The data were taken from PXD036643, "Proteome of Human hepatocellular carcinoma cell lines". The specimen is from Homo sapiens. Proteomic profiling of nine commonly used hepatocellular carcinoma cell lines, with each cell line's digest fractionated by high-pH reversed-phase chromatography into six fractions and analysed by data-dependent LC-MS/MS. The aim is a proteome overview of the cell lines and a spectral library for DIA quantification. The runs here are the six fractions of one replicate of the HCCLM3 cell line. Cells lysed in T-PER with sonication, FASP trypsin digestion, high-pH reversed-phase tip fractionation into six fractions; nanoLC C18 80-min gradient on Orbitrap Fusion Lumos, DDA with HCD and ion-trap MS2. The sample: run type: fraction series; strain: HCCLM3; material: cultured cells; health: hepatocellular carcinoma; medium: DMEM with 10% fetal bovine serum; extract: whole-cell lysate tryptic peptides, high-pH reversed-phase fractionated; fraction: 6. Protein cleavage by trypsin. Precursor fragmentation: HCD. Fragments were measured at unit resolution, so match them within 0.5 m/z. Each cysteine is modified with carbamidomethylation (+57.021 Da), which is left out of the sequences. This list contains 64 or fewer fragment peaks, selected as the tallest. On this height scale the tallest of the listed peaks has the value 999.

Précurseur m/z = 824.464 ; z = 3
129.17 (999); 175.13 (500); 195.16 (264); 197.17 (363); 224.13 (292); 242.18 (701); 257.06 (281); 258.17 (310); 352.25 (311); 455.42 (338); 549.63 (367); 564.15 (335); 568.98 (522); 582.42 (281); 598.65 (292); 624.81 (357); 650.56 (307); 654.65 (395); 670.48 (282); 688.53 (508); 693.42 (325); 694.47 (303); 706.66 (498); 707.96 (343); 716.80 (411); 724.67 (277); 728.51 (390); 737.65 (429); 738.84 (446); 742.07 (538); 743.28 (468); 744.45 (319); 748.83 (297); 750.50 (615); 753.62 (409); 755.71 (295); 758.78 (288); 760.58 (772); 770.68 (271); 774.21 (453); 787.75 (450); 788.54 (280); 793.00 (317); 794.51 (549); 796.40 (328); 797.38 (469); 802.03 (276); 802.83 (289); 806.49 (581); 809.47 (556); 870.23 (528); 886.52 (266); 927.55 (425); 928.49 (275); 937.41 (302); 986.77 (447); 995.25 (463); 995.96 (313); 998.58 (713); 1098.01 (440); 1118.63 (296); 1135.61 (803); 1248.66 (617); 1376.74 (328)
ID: KLQIVQQEQQLHASNRPALAAK
Est. probability: 90%
PTMs: none
Elemental formula: C107H183N35O32
Matched intensity: 28%
Bond coverage: 8 of 21
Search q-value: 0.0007
Organism: Homo sapiens
Observed mass: 2470.370 Da
Residues whose order the peaks leave open: K1-L2, Q3-I4, Q6-Q9, S14-K22
Peak annotations: y1-H2O at 129.17, y11 at 1135.61, y10 at 998.58, b2 at 242.18, y12 at 1248.66, y18++ at 995.25, b12++ at 737.65, y9 at 927.55, b19+++ or b12-H2O++ at 728.51, y12++ at 624.81, y13 at 1376.74, b20-H2O++ or y11-NH3 at 1118.63, b2-H2O at 224.13, b5 at 582.42, y9 iso1 at 928.49